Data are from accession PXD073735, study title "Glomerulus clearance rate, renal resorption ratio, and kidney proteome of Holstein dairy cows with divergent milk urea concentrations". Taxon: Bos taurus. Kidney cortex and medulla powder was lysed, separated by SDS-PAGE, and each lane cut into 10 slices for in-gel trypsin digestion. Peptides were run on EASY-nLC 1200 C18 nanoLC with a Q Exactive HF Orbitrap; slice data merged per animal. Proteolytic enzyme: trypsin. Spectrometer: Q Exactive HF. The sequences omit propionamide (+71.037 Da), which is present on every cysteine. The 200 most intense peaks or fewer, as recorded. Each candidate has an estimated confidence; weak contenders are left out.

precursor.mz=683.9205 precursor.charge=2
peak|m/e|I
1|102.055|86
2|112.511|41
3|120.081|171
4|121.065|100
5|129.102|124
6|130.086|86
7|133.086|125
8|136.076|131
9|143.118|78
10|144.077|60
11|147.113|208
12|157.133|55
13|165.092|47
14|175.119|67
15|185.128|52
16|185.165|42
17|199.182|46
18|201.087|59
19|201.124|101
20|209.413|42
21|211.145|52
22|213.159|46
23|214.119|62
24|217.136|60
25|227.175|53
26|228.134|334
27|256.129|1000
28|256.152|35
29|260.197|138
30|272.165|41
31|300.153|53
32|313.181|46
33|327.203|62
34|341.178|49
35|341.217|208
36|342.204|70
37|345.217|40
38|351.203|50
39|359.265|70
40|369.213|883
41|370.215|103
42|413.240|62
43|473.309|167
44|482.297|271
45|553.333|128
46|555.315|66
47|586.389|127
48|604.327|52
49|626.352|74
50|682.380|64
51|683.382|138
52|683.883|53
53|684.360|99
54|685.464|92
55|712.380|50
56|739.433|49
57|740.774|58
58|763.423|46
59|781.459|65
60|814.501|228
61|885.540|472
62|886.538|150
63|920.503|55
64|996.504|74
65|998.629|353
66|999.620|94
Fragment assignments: 147.113: y1 +K | 260.197: y2 +I | 359.265: y3 +V | 473.309: y4 +N | 586.389: y5 +I | 814.501: y7 +EV | 885.540: y8 +A | 998.629: y9 +L | 256.129: b2 +(+27.99)-NL | 369.213: b3 +L | 482.297: b4 +L | 553.333: b5 +A | 129.102: y1-H2O | 130.086: y1-NH3 | 351.203: b3-H2O | 228.134: a2 | 341.217: a3 | 157.133: int(LA-CO) | 185.128: int(LA) | 185.165: int(VI-CO) | 199.182: int(LL-CO) | 201.087: int(AE) | 213.159: int(VI) | 214.119: int(NV) | 227.175: int(LL) | 300.153: int(AEV) | 327.203: int(VIN) | 342.204: int(EVI) | 413.240: int(LAEV) | 102.055: imm. E | 370.215: b3 isotope | 886.538: y8 isotope
Sequences that fit:
1) (+27.99)-NLLLAEVINVIK (fairly confident, 90%)
Modified residues: formylation on the N-terminus; Molecular formula: C63H111N15O18; Theoretical neutral mass: 1365.8232 Da; Precursor mass error: +2.4 ppm; Share of listed intensity explained: 71%; Bonds covered: 9 of 11; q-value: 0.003; Residues whose order the peaks leave open: N1-L2, E6-V7